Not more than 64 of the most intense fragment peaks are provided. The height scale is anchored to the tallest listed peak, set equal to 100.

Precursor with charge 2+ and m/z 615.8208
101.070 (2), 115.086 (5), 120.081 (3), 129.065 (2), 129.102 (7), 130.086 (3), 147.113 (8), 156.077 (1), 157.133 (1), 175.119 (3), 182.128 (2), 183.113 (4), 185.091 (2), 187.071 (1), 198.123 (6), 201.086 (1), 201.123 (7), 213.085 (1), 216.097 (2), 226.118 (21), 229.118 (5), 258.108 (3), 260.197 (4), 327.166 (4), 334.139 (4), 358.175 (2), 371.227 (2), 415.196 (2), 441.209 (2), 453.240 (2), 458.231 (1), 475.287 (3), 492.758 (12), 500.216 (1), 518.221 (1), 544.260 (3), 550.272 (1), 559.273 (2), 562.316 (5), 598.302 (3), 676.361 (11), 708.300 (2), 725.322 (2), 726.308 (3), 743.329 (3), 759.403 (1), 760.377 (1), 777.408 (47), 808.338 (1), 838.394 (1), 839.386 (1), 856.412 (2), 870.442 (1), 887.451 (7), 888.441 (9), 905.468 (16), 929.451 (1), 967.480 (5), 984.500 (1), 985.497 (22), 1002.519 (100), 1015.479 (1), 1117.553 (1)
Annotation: imm(Q) 101.070, y1-H2O 129.102, y1-NH3 130.086, y1 147.113, internal DP-CO 185.091, internal PQ-CO 198.123, a2 201.123, internal DP 213.085, internal TN 216.097, internal PQ 226.118, b2 229.118, y2 260.197, internal PQT 327.166, y3-NH3 371.227, internal PQTN 441.209, y8^2 453.240, y4 475.287, y9-H2O^2 492.758, y10-H2O^2 550.272, y10^2 559.273, y5 562.316, y6 676.361, y7-H2O 759.403, y7-NH3 760.377, y7 777.408, y8-H2O 887.451, y8-NH3 888.441, y8 905.468, y9-H2O 984.500, y9-NH3 985.497, y9 1002.519, y10 1117.553
Suggested sequence: LDPQTNSSQIK
Match confidence: 0.99
Next best: none
Formula: C51H87N15O20 | Monoisotopic mass: 1229.6252 Da | Backbone bonds with an ion: 9 of 10 | Observed mass: 1229.627 Da

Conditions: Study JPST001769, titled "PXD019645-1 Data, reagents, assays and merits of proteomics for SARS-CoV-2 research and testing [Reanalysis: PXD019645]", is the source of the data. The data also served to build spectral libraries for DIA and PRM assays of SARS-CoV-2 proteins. The digestion used trypsin. The spectra were recorded on Orbitrap Fusion Lumos.